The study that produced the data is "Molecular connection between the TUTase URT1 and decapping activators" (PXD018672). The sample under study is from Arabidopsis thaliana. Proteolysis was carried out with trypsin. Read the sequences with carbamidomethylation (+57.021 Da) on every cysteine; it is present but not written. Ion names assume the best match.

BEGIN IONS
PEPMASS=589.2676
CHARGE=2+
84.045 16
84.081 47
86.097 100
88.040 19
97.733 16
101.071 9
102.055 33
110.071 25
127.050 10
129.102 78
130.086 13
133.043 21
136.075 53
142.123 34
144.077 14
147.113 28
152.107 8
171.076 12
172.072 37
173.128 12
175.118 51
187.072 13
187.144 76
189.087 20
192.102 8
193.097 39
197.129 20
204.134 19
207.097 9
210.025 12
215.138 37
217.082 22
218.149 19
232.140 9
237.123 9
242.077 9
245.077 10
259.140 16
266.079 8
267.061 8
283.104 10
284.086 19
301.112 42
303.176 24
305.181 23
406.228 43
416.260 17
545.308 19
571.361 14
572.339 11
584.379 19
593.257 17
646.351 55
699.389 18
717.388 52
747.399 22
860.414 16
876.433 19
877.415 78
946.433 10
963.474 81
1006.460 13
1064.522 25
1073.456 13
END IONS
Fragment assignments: 84.045 imm. E-H2O; 86.097 imm. L/I; 101.071 imm. Q; 102.055 imm. E; 133.043 imm. C(cam); 144.077 a2; 172.072 b2; 175.118 y1; 283.104 b3-H2O; 284.086 b3-NH3; 301.112 b3; 303.176 y2; 416.260 y3; 545.308 y4; 646.351 y5; 717.388 y6; 877.415 y7; 1006.460 y8
ID: NGECATELQR [0.99]
Mods: only the fixed ones; Precursor error: +1.1 ppm; Matched intensity: 37%; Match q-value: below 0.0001; Precursor neutral mass: 1176.521 Da